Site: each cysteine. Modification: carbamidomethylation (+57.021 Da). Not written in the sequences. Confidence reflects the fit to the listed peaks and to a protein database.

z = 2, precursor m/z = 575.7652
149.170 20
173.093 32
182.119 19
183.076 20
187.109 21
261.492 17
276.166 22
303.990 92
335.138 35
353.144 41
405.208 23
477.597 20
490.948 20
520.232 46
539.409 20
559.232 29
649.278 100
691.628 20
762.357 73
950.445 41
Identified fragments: y5 at 649.278 | y6 at 762.357 | y4 at 520.232 | y8 at 950.445 | a2 at 173.093 | y3 at 405.208 | y2 at 276.166 | b2-H2O at 183.076
First choice: EASTLEDETR (0.99)
Modifications: none
Calculated monoisotopic mass: 1149.5150 Da
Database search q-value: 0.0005
Protein match: Transporter (slc6a17, X1WEE1)
Organism: Danio rerio

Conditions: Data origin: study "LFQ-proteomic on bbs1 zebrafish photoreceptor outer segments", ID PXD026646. The sample originates from Danio rerio. The sample: material: photoreceptor outer segments (retina); genotype: wild type sibling; time: adult, 5 months; extract: sucrose gradient enriched outer segments. Cleavage enzyme: trypsin. The instrument was Q Exactive HF, and the fragmentation method was HCD.